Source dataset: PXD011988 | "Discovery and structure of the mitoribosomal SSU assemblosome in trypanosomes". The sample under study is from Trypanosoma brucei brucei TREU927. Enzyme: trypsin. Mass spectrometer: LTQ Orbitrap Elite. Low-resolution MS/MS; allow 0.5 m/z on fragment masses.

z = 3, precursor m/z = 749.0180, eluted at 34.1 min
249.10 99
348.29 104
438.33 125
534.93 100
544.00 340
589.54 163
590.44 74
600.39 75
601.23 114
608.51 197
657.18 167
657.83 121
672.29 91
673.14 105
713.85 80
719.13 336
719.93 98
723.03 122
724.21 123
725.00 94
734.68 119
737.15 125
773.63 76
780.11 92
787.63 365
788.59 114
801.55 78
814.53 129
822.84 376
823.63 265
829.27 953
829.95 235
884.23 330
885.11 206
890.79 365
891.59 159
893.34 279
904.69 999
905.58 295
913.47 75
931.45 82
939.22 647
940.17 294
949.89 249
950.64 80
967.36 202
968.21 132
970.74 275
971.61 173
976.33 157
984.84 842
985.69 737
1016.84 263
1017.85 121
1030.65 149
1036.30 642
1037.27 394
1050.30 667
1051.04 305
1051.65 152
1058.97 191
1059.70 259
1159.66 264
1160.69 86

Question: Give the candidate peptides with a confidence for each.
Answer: GRVWTSLTEEEREAYC[+57.0215]MK - very high, 99%

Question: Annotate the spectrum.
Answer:
438.33	y(3)
544.00	y(8)(2+)
600.39	b(5)
601.23	y(4)
608.51	y(9)(2+)
672.29	y(5)
673.14	y(10)(2+)
713.85	b(12)-18(2+)
723.03	b(12)(2+)
780.11	y(12)(2+)
787.63	b(13)(2+)
801.55	y(6)
822.84	b(14)(2+)
904.69	b(15)(2+)
967.36	y(15)(2+)
984.84	b(16)(2+)
1016.84	y(16)(2+)
1030.65	b(9)
1050.30	b(17)(2+)
1159.66	b(10)
1160.69	b(10) iso1

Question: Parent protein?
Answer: Uncharacterized protein (Tb07.13M20.300, Q57YB5), residues 309 to 326.

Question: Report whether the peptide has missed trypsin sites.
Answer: 2 skipped, after R2 and R12.